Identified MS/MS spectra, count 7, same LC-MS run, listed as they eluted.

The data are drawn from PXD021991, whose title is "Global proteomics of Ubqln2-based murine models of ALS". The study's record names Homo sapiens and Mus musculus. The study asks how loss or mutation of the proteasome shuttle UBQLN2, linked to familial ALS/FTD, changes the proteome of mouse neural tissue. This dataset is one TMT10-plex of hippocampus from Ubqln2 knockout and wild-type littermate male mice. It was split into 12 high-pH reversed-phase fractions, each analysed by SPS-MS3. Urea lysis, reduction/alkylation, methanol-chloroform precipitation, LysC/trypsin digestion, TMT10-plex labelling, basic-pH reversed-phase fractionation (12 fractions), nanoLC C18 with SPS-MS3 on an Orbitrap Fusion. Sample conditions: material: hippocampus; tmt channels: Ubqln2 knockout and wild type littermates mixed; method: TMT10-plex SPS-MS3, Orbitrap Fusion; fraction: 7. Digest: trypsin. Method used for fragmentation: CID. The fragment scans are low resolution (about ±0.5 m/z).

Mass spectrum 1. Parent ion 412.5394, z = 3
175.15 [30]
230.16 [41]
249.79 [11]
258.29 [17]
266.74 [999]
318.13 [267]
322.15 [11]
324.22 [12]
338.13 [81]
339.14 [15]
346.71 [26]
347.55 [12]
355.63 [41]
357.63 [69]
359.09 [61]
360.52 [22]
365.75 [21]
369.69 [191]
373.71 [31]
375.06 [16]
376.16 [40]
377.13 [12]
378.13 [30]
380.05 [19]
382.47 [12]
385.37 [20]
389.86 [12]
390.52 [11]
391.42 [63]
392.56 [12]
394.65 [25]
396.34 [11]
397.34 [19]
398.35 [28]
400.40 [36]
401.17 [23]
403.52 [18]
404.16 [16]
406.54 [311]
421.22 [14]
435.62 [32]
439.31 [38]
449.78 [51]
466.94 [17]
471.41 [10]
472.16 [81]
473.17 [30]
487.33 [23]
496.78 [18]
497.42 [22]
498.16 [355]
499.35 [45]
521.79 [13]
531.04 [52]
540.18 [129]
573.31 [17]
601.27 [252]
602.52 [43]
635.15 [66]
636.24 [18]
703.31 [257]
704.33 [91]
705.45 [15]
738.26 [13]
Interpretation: [TMT6plex]-ELEHC[Carbamidomethyl]YR (very high, 99%)
Mods: a TMT 6/10/11-plex tag on the N-terminus and carbamidomethylation on C5
Calculated mass: 1234.5967 Da
Order taken from the database: none
Annotation:
175.15 [30] y1
230.16 [41] none
249.79 [11] none
258.29 [17] none
266.74 [999] none
318.13 [267] y4++
322.15 [11] none
324.22 [12] none
338.13 [81] y2
339.14 [15] none
346.71 [26] none
347.55 [12] none
355.63 [41] none
357.63 [69] none
359.09 [61] b1
360.52 [22] none
365.75 [21] none
369.69 [191] b4++
373.71 [31] none
375.06 [16] none
376.16 [40] none
377.13 [12] none
378.13 [30] none
380.05 [19] none
382.47 [12] none
385.37 [20] none
389.86 [12] none
390.52 [11] none
391.42 [63] none
392.56 [12] none
394.65 [25] none
396.34 [11] none
397.34 [19] none
398.35 [28] none
400.40 [36] none
401.17 [23] none
403.52 [18] none
404.16 [16] none
406.54 [311] parent-H2O+++
421.22 [14] none
435.62 [32] none
439.31 [38] y6++
449.78 [51] b5++
466.94 [17] none
471.41 [10] none
472.16 [81] b2
473.17 [30] b2 isotope
487.33 [23] none
496.78 [18] none
497.42 [22] none
498.16 [355] y3
499.35 [45] y3 isotope
521.79 [13] none
531.04 [52] none
540.18 [129] none
573.31 [17] none
601.27 [252] b3
602.52 [43] none
635.15 [66] y4
636.24 [18] y4 isotope
703.31 [257] none
704.33 [91] none
705.45 [15] none
738.26 [13] none

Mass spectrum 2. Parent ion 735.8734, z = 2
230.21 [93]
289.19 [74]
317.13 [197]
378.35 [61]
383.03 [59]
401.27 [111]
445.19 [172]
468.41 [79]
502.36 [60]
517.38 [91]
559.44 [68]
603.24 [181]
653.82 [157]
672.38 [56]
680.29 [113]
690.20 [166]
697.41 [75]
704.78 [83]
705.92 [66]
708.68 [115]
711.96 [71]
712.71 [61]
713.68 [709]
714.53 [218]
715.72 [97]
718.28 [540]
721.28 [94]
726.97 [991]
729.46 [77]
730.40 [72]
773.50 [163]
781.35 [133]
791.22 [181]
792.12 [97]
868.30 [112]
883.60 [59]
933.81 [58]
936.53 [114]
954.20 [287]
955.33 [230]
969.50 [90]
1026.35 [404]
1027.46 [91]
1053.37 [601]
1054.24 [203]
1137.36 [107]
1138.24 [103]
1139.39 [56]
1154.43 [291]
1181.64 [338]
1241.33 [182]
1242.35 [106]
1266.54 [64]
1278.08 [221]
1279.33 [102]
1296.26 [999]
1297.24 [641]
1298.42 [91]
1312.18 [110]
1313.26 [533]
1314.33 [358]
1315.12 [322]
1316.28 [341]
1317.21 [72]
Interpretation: [TMT6plex]-SQGTSTYVQDR (very high, 99%)
Mods: a TMT 6/10/11-plex tag on the N-terminus
Calculated mass: 1469.7313 Da
Order taken from the database: G3-T4, D10-R11
Annotation:
230.21 [93] none
289.19 [74] a1
317.13 [197] b1
378.35 [61] none
383.03 [59] none
401.27 [111] none
445.19 [172] b2
468.41 [79] none
502.36 [60] none
517.38 [91] none
559.44 [68] none
603.24 [181] b4
653.82 [157] none
672.38 [56] none
680.29 [113] y5
690.20 [166] b5
697.41 [75] none
704.78 [83] none
705.92 [66] none
708.68 [115] none
711.96 [71] none
712.71 [61] none
713.68 [709] none
714.53 [218] none
715.72 [97] none
718.28 [540] none
721.28 [94] none
726.97 [991] parent-H2O++
729.46 [77] none
730.40 [72] none
773.50 [163] none
781.35 [133] y6
791.22 [181] b6
792.12 [97] b6 isotope
868.30 [112] y7
883.60 [59] none
933.81 [58] none
936.53 [114] none
954.20 [287] b7
955.33 [230] none
969.50 [90] none
1026.35 [404] y9
1027.46 [91] y9 isotope
1053.37 [601] b8
1054.24 [203] b8 isotope
1137.36 [107] y10-NH3
1138.24 [103] none
1139.39 [56] none
1154.43 [291] y10
1181.64 [338] b9
1241.33 [182] none
1242.35 [106] none
1266.54 [64] none
1278.08 [221] none
1279.33 [102] none
1296.26 [999] none
1297.24 [641] none
1298.42 [91] none
1312.18 [110] none
1313.26 [533] none
1314.33 [358] none
1315.12 [322] none
1316.28 [341] none
1317.21 [72] none

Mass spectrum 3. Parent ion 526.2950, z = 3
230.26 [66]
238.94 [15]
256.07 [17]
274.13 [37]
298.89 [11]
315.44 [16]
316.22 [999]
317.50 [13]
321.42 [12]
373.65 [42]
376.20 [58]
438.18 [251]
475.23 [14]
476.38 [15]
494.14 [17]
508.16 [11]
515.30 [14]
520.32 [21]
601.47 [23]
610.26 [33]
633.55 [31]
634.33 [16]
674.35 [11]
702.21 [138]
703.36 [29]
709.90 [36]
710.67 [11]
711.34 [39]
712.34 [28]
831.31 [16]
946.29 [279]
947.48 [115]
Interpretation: [TMT6plex]-QQTDEDVRK[TMT6plex] (very high, 98%)
Mods: a TMT 6/10/11-plex tag on the N-terminus and a TMT 6/10/11-plex tag on K9
Calculated mass: 1575.8622 Da
Order taken from the database: Q2-D4, V7-R8
Annotation:
230.26 [66] none
238.94 [15] none
256.07 [17] none
274.13 [37] none
298.89 [11] none
315.44 [16] none
316.22 [999] y3++
317.50 [13] none
321.42 [12] none
373.65 [42] y4++
376.20 [58] y1
438.18 [251] y5++
475.23 [14] none
476.38 [15] none
494.14 [17] none
508.16 [11] none
515.30 [14] none
520.32 [21] parent-H2O+++
601.47 [23] none
610.26 [33] y8++
633.55 [31] none
634.33 [16] none
674.35 [11] none
702.21 [138] b4
703.36 [29] b4 isotope
709.90 [36] none
710.67 [11] none
711.34 [39] none
712.34 [28] none
831.31 [16] b5
946.29 [279] b6
947.48 [115] b6 isotope

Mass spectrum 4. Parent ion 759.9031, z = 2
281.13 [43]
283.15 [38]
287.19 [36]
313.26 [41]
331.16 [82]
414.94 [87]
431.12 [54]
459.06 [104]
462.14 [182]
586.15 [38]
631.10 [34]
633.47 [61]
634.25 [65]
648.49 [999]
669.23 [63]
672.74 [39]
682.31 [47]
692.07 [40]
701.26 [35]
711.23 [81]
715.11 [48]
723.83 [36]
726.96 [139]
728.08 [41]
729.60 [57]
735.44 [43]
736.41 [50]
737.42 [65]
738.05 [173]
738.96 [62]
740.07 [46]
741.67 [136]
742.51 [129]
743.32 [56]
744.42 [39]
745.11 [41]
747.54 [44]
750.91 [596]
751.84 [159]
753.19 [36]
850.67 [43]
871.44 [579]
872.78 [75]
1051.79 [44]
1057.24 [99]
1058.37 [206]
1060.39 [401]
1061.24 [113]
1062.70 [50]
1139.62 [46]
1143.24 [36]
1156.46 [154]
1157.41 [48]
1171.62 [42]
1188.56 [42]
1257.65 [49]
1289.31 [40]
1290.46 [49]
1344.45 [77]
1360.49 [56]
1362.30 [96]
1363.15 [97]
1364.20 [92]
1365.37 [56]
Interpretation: [TMT6plex]-TQPLSDGEVTSR (very high, 99%)
Mods: a TMT 6/10/11-plex tag on the N-terminus
Calculated mass: 1517.7888 Da
Order taken from the database: P3-L4, S5-D6, G7-E8
Annotation:
281.13 [43] none
283.15 [38] none
287.19 [36] none
313.26 [41] none
331.16 [82] b1
414.94 [87] none
431.12 [54] a2
459.06 [104] b2
462.14 [182] y4
586.15 [38] none
631.10 [34] y6-NH3
633.47 [61] none
634.25 [65] none
648.49 [999] y6
669.23 [63] b4
672.74 [39] none
682.31 [47] none
692.07 [40] none
701.26 [35] none
711.23 [81] none
715.11 [48] none
723.83 [36] none
726.96 [139] none
728.08 [41] none
729.60 [57] none
735.44 [43] none
736.41 [50] none
737.42 [65] none
738.05 [173] none
738.96 [62] none
740.07 [46] none
741.67 [136] none
742.51 [129] none
743.32 [56] none
744.42 [39] none
745.11 [41] y7-H2O
747.54 [44] none
750.91 [596] parent-H2O++
751.84 [159] none
753.19 [36] none
850.67 [43] none
871.44 [579] b6
872.78 [75] none
1051.79 [44] none
1057.24 [99] b8
1058.37 [206] none
1060.39 [401] y10
1061.24 [113] y10 isotope
1062.70 [50] none
1139.62 [46] none
1143.24 [36] none
1156.46 [154] b9
1157.41 [48] b9 isotope
1171.62 [42] none
1188.56 [42] y11
1257.65 [49] b10
1289.31 [40] none
1290.46 [49] none
1344.45 [77] b11
1360.49 [56] none
1362.30 [96] none
1363.15 [97] none
1364.20 [92] none
1365.37 [56] none

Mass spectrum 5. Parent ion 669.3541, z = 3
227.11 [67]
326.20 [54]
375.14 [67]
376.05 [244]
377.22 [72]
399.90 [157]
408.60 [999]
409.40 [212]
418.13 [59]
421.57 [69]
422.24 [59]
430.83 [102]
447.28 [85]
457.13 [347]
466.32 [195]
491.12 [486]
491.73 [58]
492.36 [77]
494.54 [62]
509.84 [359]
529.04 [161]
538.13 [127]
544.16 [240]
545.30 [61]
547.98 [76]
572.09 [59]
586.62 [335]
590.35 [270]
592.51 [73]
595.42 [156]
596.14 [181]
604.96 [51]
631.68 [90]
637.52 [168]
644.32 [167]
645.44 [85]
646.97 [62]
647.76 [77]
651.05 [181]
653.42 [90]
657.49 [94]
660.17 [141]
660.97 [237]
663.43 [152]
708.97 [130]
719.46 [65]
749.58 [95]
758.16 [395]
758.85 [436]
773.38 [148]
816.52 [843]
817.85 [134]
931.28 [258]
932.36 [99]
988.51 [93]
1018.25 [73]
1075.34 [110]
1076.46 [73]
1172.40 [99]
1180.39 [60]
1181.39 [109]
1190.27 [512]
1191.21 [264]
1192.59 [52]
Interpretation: [TMT6plex]-NTVTQSASGDPEVDK[TMT6plex] (very high, 99%)
Mods: a TMT 6/10/11-plex tag on the N-terminus and a TMT 6/10/11-plex tag on K15
Calculated mass: 2005.0370 Da
Order taken from the database: N1-V3, T4-Q5, S6-S8, G9-D10
Annotation:
227.11 [67] none
326.20 [54] none
375.14 [67] none
376.05 [244] y1
377.22 [72] y1 isotope
399.90 [157] none
408.60 [999] y5++
409.40 [212] none
418.13 [59] none
421.57 [69] none
422.24 [59] none
430.83 [102] none
447.28 [85] none
457.13 [347] b7-H2O++
466.32 [195] b7++ or y6++
491.12 [486] y2
491.73 [58] none
492.36 [77] none
494.54 [62] y7++
509.84 [359] b8++
529.04 [161] b9-H2O++ or y8-H2O++
538.13 [127] y8++ or b9++
544.16 [240] b3
545.30 [61] b3 isotope
547.98 [76] none
572.09 [59] y3-H2O
586.62 [335] b10-H2O++
590.35 [270] y3
592.51 [73] none
595.42 [156] none
596.14 [181] b10++
604.96 [51] none
631.68 [90] none
637.52 [168] none
644.32 [167] b11++
645.44 [85] none
646.97 [62] none
647.76 [77] none
651.05 [181] none
653.42 [90] none
657.49 [94] none
660.17 [141] none
660.97 [237] none
663.43 [152] parent-H2O+++
708.97 [130] b12++
719.46 [65] y4
749.58 [95] none
758.16 [395] none
758.85 [436] b13++
773.38 [148] b5
816.52 [843] y5
817.85 [134] none
931.28 [258] y6 or b7
932.36 [99] none
988.51 [93] y7
1018.25 [73] b8
1075.34 [110] y8 or b9
1076.46 [73] none
1172.40 [99] b10-H2O
1180.39 [60] none
1181.39 [109] none
1190.27 [512] b10
1191.21 [264] b10 isotope
1192.59 [52] none

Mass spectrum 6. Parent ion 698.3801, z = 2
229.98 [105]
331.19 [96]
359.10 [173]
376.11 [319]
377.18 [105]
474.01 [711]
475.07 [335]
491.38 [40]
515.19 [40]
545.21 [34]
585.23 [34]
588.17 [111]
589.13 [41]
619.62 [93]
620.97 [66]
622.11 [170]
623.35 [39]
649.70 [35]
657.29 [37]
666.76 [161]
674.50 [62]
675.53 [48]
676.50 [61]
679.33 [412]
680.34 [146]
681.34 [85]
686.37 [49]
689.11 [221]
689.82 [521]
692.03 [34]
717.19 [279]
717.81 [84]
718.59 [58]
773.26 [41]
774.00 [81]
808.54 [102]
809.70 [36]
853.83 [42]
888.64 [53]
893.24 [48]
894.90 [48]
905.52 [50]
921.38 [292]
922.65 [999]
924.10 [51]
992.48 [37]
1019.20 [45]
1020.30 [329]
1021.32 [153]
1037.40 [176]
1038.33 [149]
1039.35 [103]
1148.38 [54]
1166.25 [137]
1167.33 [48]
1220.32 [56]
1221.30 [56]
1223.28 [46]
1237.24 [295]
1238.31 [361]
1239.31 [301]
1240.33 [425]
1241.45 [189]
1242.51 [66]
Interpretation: [TMT6plex]-EDNEGFVK[TMT6plex] (very high, 99%)
Mods: a TMT 6/10/11-plex tag on the N-terminus and a TMT 6/10/11-plex tag on K8
Calculated mass: 1394.7447 Da
Order taken from the database: G5-F6
Annotation:
229.98 [105] none
331.19 [96] none
359.10 [173] b1
376.11 [319] y1
377.18 [105] y1 isotope
474.01 [711] b2
475.07 [335] none
491.38 [40] none
515.19 [40] none
545.21 [34] none
585.23 [34] none
588.17 [111] b3
589.13 [41] b3 isotope
619.62 [93] none
620.97 [66] none
622.11 [170] none
623.35 [39] none
649.70 [35] none
657.29 [37] none
666.76 [161] none
674.50 [62] none
675.53 [48] none
676.50 [61] none
679.33 [412] y4
680.34 [146] y4 isotope
681.34 [85] none
686.37 [49] none
689.11 [221] none
689.82 [521] none
692.03 [34] none
717.19 [279] b4
717.81 [84] none
718.59 [58] none
773.26 [41] none
774.00 [81] none
808.54 [102] y5
809.70 [36] y5 isotope
853.83 [42] none
888.64 [53] none
893.24 [48] a6
894.90 [48] none
905.52 [50] none
921.38 [292] b6
922.65 [999] none
924.10 [51] none
992.48 [37] none
1019.20 [45] none
1020.30 [329] b7
1021.32 [153] b7 isotope
1037.40 [176] y7
1038.33 [149] none
1039.35 [103] none
1148.38 [54] none
1166.25 [137] none
1167.33 [48] none
1220.32 [56] none
1221.30 [56] none
1223.28 [46] none
1237.24 [295] none
1238.31 [361] none
1239.31 [301] none
1240.33 [425] none
1241.45 [189] none
1242.51 [66] none

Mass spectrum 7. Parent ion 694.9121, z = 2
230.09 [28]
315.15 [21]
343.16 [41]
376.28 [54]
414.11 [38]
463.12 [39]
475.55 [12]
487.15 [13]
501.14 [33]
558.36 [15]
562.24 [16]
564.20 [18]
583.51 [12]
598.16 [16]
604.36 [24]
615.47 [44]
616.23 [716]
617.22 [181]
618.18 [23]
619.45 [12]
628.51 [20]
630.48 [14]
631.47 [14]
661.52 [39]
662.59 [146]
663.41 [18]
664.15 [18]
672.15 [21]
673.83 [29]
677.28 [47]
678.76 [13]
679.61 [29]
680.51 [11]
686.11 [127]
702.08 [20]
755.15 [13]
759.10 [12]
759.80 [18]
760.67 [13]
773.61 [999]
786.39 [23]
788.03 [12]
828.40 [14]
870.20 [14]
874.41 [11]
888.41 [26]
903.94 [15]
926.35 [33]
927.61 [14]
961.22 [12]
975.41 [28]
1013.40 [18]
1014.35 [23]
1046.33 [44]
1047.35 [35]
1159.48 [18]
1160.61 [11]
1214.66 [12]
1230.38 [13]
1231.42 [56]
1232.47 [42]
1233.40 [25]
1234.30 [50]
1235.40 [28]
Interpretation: [TMT6plex]-LASDPNVSK[TMT6plex] (very high, 99%)
Mods: a TMT 6/10/11-plex tag on the N-terminus and a TMT 6/10/11-plex tag on K9
Calculated mass: 1387.8077 Da
Order taken from the database: P5-V7
Annotation:
230.09 [28] none
315.15 [21] a1
343.16 [41] b1
376.28 [54] y1
414.11 [38] b2
463.12 [39] y2
475.55 [12] none
487.15 [13] none
501.14 [33] b3
558.36 [15] none
562.24 [16] none
564.20 [18] none
583.51 [12] none
598.16 [16] none
604.36 [24] none
615.47 [44] none
616.23 [716] b4
617.22 [181] b4 isotope
618.18 [23] none
619.45 [12] none
628.51 [20] none
630.48 [14] none
631.47 [14] none
661.52 [39] none
662.59 [146] none
663.41 [18] none
664.15 [18] none
672.15 [21] none
673.83 [29] none
677.28 [47] none
678.76 [13] none
679.61 [29] none
680.51 [11] none
686.11 [127] parent-H2O++
702.08 [20] none
755.15 [13] none
759.10 [12] none
759.80 [18] none
760.67 [13] none
773.61 [999] y5
786.39 [23] none
788.03 [12] none
828.40 [14] none
870.20 [14] none
874.41 [11] none
888.41 [26] y6
903.94 [15] none
926.35 [33] b7
927.61 [14] none
961.22 [12] none
975.41 [28] y7
1013.40 [18] none
1014.35 [23] none
1046.33 [44] y8
1047.35 [35] y8 isotope
1159.48 [18] none
1160.61 [11] none
1214.66 [12] none
1230.38 [13] none
1231.42 [56] none
1232.47 [42] none
1233.40 [25] none
1234.30 [50] none
1235.40 [28] none